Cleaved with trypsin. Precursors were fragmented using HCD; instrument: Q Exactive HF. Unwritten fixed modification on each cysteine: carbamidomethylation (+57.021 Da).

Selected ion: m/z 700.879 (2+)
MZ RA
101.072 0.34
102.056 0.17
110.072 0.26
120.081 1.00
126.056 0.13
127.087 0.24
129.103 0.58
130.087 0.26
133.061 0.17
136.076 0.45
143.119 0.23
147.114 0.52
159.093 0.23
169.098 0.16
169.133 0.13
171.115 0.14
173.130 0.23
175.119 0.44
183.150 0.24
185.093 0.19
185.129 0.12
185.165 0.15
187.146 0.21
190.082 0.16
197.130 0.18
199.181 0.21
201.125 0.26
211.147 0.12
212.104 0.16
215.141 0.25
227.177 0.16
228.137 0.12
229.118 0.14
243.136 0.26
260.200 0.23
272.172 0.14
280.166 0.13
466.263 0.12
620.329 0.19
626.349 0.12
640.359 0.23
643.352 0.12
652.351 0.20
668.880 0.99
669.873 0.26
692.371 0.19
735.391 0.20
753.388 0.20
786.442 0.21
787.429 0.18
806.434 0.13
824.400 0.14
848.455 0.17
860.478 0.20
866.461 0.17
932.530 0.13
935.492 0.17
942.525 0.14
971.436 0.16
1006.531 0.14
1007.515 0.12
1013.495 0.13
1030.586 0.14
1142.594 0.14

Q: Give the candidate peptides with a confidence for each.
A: PPSLAEASLM(ox)QLK [highly likely, 90%]

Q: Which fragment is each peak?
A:
101.07: immonium Q
102.06: immonium E
129.10: y1-18
130.09: y1-17
147.11: y1
260.20: y2
466.26: b5
643.35: y12-18(2+)
652.35: y12(2+)
668.88: precursor-64(2+)
692.37: precursor-17(2+)
753.39: b8
806.43: y7
848.46: b9-18
866.46: b9
935.49: y8
942.53: y9-64
1006.53: y9
1013.50: b10

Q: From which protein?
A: Hydroxyproline dehydrogenase (PRODH2, Q9UF12), residues 148 to 160.

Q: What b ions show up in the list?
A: b5, b8, b9 and b10.

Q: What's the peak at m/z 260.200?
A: Identity of m/z 260.200: y2 - the last 2 residues (LK), charge 1+.